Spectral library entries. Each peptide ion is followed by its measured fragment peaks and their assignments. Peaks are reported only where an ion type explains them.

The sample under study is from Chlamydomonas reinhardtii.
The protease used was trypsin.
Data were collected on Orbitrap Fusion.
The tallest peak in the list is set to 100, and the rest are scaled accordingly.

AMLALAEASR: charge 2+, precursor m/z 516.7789
157.134 15 internal-LA-CO
175.090 64 a2
175.119 10 y1
185.128 22 internal-LA
203.085 49 b2
316.169 42 b3
333.188 19 y3
387.206 22 b4
415.739 14 y8^2+
462.230 19 y4
533.268 92 y5
646.352 100 y6
717.389 93 y7
830.474 87 y8
Estimated confidence: high, 99%

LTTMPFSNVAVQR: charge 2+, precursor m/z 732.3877
197.128 11 b2-H2O
215.139 6 b2
298.176 48 b3-H2O
316.187 6 b3
429.215 9 b4-H2O
473.283 5 y4
509.277 38 y9^2+
572.351 5 y5
574.798 7 y10^2+
686.394 5 y6
773.427 15 y7
920.493 14 y8
1017.547 100 y9
1148.585 8 y10
1249.633 11 y11
Estimated confidence: high, 99%